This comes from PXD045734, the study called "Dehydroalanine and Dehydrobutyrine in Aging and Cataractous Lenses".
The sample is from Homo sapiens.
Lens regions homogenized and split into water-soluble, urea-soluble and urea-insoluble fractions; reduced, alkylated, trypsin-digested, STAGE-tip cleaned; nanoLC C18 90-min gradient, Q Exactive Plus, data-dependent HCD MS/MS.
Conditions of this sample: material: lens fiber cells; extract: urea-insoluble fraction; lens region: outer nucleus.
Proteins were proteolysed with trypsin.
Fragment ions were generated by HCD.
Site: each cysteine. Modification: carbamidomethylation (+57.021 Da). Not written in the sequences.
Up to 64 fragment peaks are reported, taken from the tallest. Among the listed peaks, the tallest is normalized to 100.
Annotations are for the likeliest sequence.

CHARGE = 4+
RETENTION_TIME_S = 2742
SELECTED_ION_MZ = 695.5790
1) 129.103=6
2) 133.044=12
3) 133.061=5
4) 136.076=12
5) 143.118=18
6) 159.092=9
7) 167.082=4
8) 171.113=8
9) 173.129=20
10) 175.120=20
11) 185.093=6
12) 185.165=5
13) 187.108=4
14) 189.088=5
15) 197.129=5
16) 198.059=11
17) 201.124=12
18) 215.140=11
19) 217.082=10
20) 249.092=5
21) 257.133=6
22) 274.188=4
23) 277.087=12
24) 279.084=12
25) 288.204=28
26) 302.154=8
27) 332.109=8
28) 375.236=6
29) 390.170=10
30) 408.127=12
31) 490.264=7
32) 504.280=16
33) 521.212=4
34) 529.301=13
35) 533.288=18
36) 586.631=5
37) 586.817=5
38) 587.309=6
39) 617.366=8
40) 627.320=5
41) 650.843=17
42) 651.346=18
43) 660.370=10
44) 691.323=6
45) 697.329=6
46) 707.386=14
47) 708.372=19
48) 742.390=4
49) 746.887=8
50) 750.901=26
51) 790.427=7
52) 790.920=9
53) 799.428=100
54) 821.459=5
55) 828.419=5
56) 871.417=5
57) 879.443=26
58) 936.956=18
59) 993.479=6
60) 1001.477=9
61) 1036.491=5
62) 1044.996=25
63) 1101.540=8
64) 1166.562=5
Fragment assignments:
imm. C(cam): 133.044
a_2: 143.118
int. PS-H2O: 167.082
b_2: 171.113
int. LS-CO: 173.129
y_1: 175.120
int. PS: 185.093
int. SE-CO: 189.088
int. LS: 201.124
int. SE: 217.082
int. M[Oxidation]E-CO: 249.092
int. M[Oxidation]E: 277.087
int. MM[Oxidation]: 279.084
y_2: 288.204
b_3: 302.154
int. SED: 332.109
int. M[Oxidation]EL: 390.170
int. MM[Oxidation]E: 408.127
y_4: 504.280
int. LMM[Oxidation]E: 521.212
y_8^2: 529.301
y_13^3: 533.288
y_14^3: 586.631
y_9^2: 586.817
y_5: 617.366
b_6-CH4SO: 627.320
y_10^2: 650.843
y_10^2+i: 651.346
b_6: 691.323
y_11^2: 707.386
y_12-NH3^2: 742.390
y_12^2: 750.901
y_13-H2O^2: 790.427
y_13-NH3^2: 790.920
y_13^2: 799.428
y_14^2: 879.443
y_15^2: 936.956
y_16^2: 1001.477
y_17-NH3^2: 1036.491
y_17^2: 1044.996
y_18^2: 1101.540
Shortlist:
  GLMM[Oxidation]ELSEDCPSIQDRFHLSEIR, 90%
  GLM[Oxidation]MELSEDCPSIQDRFHLSEIR, 10%
The site of the modification is ambiguous.
Modified residues: oxidation on M4
Error: +3.4 ppm
Share of listed intensity explained: 78%
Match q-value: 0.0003
Taxon: Homo sapiens
Observed mass: 2778.287 Da